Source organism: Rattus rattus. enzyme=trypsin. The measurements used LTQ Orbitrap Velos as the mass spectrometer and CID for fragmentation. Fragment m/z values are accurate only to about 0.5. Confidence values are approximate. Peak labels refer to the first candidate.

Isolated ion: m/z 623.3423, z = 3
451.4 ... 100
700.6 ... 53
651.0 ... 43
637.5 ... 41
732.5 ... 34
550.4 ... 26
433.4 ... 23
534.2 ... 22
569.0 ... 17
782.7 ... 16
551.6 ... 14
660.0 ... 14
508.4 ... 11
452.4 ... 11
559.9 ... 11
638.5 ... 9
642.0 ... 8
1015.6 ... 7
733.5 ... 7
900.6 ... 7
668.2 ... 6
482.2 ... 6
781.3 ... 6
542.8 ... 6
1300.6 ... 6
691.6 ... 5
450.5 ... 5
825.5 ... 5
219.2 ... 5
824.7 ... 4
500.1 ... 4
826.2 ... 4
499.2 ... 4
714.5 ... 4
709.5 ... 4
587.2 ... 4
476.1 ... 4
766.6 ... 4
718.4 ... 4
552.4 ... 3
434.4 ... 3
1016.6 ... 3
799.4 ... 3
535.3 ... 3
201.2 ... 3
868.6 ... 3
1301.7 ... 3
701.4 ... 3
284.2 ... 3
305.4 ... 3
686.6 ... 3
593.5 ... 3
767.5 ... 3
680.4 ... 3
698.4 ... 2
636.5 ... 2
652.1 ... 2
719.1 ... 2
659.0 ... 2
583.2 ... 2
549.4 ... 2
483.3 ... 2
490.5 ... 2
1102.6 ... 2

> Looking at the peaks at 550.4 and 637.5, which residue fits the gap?
The residue matching the gap of 87.1 is serine (S), residue mass 87.0.

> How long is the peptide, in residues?
Residue count: 12.

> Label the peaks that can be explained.
451.4  y1 +K(+304.21)
550.4  y2 +V
637.5  y3 +S
766.6  y4 +E
569.0  y8^2+
718.4  y11^2+ +TPT
433.4  b1 +(+304.21)-Q
732.5  b4 +TPT
900.6  b6 +PA
1015.6  b7 +D
508.4  b7^2+
1102.6  b8 +S
660.0  b10^2+ +ES
559.9  y8-H2O^2+
714.5  b4-H2O
542.8  b8-H2O^2+
651.0  b10-H2O^2+
700.6  b11-H2O^2+
452.4  y1 isotope
638.5  y3 isotope
733.5  b4 isotope
1016.6  b7 isotope

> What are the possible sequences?
1. (+304.21)-QTPTPADSESVK(+304.21) (confident, 99%)

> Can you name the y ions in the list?
y1, y2, y3, y4, y8 and y11.

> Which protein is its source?
Dystonin (Dst, A0A8I5ZQD4, Rattus norvegicus), residues 4634 to 4645 (not unique: other genes encoding it, 1).

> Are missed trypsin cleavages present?
The peptide contains none.